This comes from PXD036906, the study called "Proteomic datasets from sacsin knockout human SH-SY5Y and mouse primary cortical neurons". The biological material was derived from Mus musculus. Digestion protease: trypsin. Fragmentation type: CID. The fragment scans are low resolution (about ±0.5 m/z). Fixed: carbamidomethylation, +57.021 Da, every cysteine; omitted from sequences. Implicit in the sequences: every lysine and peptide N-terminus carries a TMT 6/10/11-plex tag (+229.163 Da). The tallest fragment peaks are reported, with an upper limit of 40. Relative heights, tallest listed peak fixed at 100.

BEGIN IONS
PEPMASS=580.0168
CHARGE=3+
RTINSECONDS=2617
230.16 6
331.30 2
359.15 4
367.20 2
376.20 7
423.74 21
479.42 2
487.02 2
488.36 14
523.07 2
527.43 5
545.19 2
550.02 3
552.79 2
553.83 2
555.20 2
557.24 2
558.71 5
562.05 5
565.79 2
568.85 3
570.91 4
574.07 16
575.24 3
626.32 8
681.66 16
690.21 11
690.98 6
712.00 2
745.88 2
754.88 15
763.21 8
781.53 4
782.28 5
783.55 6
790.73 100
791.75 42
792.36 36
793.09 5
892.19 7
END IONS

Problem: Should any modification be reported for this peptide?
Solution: No, nothing to report.

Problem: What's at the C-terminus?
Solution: K (lysine).

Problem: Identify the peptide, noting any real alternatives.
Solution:
1) EQFEELKK [secure, 99%]

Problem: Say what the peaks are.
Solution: 423.74 [y3^2+], 574.07 [prec-H2O^3+], 681.66 [b7^2+ or y7-H2O^2+], 488.36 [y4^2+], 690.21 [y7^2+], 763.21 [b4], 626.32 [y6^2+], 892.19 [b5], 376.20 [y1], 487.02 [b2], 552.79 [y5^2+], 367.20 [y2^2+]

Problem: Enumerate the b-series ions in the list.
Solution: b2, b4 and b5.

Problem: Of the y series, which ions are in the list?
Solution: y1, y2, y3, y4, y5, y6 and y7.